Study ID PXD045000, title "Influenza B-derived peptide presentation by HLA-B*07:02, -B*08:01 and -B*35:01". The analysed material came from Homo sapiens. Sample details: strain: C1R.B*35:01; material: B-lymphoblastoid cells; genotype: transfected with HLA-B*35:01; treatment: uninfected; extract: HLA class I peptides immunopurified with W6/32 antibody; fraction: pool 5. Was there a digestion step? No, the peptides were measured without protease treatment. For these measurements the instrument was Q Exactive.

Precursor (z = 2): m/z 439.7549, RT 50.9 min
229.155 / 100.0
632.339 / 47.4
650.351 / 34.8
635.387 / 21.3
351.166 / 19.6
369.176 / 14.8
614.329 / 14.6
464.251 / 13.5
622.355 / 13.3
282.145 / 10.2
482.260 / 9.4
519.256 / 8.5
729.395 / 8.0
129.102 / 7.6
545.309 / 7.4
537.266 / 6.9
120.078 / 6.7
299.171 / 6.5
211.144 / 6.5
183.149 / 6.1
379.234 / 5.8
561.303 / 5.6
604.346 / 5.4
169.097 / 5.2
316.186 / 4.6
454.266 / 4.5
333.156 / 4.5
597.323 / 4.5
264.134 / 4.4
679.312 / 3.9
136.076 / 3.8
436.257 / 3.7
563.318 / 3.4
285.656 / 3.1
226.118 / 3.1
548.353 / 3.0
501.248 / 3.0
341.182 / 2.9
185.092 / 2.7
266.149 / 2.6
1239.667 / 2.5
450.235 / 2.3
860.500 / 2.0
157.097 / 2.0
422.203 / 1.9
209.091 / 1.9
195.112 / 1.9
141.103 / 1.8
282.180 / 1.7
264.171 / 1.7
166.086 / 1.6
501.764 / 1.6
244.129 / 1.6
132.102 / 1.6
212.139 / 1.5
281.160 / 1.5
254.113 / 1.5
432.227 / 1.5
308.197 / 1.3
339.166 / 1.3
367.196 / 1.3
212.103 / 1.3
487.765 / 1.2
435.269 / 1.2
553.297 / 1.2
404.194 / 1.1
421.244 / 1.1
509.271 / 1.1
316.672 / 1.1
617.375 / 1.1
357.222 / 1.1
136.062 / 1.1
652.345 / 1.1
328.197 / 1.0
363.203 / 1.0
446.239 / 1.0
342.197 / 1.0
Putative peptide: IPAPPSSPL
Confidence in the match: 0.99
Explained intensity: 63%; Neutral mass: 877.495 Da
Matched peaks: 132.102 (y1+), 141.103 (int PA-CO), 157.097 (int PS-CO), 169.097 (int PA), 183.149 (a2+), 185.092 (int PS), 195.112 (int PP), 211.144 (b2+), 229.155 (y2+), 264.134 (int PPS-H2O), 264.171 (b3-H2O+), 266.149 (int PAP), 282.145 (int PPS), 282.180 (b3+), 316.186 (y3+), 363.203 (int PAPP), 369.176 (int PPSS), 379.234 (b4+), 450.235 (int PAPPS), 482.260 (y5-H2O+), 537.266 (int PAPPSS), 545.309 (b6-H2O+), 563.318 (b6+), 597.323 (y6+), 622.355 (a7+), 632.339 (b7-H2O+), 650.351 (b7+), 729.395 (b8-H2O+)